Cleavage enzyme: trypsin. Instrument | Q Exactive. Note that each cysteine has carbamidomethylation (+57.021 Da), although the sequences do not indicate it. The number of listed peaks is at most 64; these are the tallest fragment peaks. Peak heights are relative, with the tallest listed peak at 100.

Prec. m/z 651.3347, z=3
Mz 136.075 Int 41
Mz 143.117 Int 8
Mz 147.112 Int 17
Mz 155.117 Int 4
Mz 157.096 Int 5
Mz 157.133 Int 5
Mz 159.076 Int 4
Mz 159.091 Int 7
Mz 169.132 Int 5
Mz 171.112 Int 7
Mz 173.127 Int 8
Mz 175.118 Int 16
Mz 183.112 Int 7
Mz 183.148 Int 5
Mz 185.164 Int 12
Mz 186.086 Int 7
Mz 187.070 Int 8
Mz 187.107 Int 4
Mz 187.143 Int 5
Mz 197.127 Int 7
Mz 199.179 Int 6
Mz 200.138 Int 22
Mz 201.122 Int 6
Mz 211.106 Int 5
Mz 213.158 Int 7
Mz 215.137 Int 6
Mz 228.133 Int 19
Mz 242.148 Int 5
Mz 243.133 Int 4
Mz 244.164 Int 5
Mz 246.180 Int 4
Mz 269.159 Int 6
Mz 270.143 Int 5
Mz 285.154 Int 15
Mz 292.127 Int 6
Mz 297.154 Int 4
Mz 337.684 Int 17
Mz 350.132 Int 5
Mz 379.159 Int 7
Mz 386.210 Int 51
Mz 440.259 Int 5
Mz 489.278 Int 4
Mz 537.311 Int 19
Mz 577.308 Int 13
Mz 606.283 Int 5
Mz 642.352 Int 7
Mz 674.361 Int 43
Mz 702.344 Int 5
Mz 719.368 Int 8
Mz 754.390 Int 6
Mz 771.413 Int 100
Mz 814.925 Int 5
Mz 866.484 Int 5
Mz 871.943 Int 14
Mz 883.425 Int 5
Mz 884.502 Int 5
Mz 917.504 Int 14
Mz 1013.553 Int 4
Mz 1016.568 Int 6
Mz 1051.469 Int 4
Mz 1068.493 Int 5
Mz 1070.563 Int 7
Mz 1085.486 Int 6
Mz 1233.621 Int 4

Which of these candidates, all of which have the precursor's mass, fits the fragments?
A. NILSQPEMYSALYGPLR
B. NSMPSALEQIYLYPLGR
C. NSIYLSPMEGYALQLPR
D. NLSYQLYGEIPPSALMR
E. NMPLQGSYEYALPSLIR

D, i.e. NLSYQLYGEIPPSALMR. How many b and y ions does each candidate match? 2 for A, 1 for B, 2 for C, 13 for D and 1 for E.

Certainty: 99%
Peak labels: y1 at 175.118; y5 at 577.308; y6 at 674.361; y6++ at 337.684; y7 at 771.413; y7++ at 386.210; y8 at 884.502; y10 at 1070.563; y11 at 1233.621; b2 at 228.133; b5 at 606.283; b6 at 719.368; b9 at 1068.493; y7-NH3 at 754.390; y8-H2O at 866.484; b2-NH3 at 211.106; b3-H2O at 297.154; b6-NH3 at 702.344; b9-NH3 at 1051.469; a2 at 200.138; int(SA) at 159.076; int(LS-CO) at 173.127; int(LS-H2O) at 183.112; int(GE) at 187.070; int(LS) at 201.122; int(EI-CO) at 215.137; int(QL) at 242.148; int(EI) at 243.133; int(YQ) at 292.127; int(YGE) at 350.132; int(SYQ) at 379.159; Imm-Y at 136.075